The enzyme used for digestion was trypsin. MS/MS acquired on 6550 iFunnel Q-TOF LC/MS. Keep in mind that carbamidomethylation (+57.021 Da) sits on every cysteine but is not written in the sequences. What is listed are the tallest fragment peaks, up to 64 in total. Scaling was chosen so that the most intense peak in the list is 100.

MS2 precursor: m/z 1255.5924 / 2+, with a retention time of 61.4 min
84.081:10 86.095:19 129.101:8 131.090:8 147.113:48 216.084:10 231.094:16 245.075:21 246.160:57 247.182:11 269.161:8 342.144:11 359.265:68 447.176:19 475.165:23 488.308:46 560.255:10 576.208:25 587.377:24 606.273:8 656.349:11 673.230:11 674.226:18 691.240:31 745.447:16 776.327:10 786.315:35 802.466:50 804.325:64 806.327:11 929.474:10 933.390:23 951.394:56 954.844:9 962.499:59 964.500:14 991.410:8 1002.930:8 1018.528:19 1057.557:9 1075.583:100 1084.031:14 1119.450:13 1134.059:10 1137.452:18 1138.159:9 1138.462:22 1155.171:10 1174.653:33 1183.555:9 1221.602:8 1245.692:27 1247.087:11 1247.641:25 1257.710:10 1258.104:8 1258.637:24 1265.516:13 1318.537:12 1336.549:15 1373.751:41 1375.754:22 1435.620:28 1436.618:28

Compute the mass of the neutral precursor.
The calculation (m/z − 1.00728) × 2 returns 2509.170 Da.

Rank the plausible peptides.
#1 DETETDLFGEQAVLCGGTVELVK (99%)

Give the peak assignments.
y1+ 147.113, y3+ 359.265, y4+ 488.308, y5+ 587.377, y7+ 745.447, y8+ 802.466, y9+ 962.499, y10+ 1075.583, y11+ 1174.653, y12+ 1245.692, y13+ 1373.751, y19++ 1018.528, b2+ 245.075, b4+ 475.165, b5+ 576.208, b6+ 691.240, b7+ 804.325, b8+ 951.394, b10+ 1137.452, b11+ 1265.516, b12+ 1336.549, b13+ 1435.620, y1-H2O+ 129.101, y10-H2O+ 1057.557, b6-H2O+ 673.230, b7-H2O+ 786.315, b8-H2O+ 933.390, b10-H2O+ 1119.450, b12-H2O+ 1318.537, a7+ 776.327, parent-NH3++ 1247.087, K-NH3 immonium 84.081, L/I immonium 86.095, b10+ isotope 1138.462, b13+ isotope 1436.618

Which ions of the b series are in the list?
b2, b4, b5, b6, b7, b8, b10, b11, b12 and b13.

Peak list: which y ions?
y1, y3, y4, y5, y7, y8, y9, y10, y11, y12, y13 and y19.

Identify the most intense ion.
m/z 1075.583 is y10+: the last 10 residues (LCGGTVELVK), charge 1+.

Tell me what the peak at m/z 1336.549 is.
That's b12+ at m/z 1336.549, in other words the first 12 residues (DETETDLFGEQA), charge 1+.